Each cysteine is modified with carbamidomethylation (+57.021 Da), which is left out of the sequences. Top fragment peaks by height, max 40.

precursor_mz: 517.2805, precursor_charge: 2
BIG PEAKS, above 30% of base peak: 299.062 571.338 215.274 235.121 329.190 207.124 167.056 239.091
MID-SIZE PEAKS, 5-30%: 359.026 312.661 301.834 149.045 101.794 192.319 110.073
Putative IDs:
  LDPHNKPGR - 0.90
Mods: none; Mass error: -0.0 ppm; Intensity explained: 24%; Backbone bonds with an ion: 2 of 8; From protein: Phospho-2-dehydro-3-deoxyheptonate aldolase AroG (aroG, O53512); Precursor neutral mass: 1032.546 Da
Peak annotations: y3 at 329.190; y5 at 571.338; immonium H at 110.073

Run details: organism=Mycobacterium tuberculosis. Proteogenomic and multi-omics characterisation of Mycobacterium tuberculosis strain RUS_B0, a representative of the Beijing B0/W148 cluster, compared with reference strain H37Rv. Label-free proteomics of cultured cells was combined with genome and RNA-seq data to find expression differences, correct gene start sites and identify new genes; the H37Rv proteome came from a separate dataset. Conditions of this sample: material: cells; medium: Middlebrook 7H9 with OADC; extract: whole-cell lysate, in-gel trypsin digest. The enzyme used for digestion was trypsin. Data were collected on Q Exactive.